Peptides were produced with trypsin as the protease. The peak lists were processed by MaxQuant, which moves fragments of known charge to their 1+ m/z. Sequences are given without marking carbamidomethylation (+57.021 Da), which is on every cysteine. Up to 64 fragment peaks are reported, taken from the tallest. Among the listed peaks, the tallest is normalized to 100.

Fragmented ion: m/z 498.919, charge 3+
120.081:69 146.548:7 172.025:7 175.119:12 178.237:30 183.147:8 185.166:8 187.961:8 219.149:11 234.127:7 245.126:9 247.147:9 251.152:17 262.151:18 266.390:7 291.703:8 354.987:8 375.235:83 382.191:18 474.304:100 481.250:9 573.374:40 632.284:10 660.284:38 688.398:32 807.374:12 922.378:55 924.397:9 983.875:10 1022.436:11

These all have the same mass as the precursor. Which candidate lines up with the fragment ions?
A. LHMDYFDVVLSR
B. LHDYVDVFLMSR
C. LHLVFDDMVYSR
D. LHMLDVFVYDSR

A
Matched b and y ions: 10 for A, 3 for B, 3 for C and 4 for D.

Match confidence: 0.99
Peak identities: 120.08 Imm-F | 175.12 y(1) | 245.13 y(2)-NH3 | 251.15 b(2) | 262.15 y(2) | 375.24 y(3) | 382.19 b(3) | 474.30 y(4) | 573.37 y(5) | 632.28 a(5) | 660.28 b(5) | 688.40 y(6) | 922.38 b(7)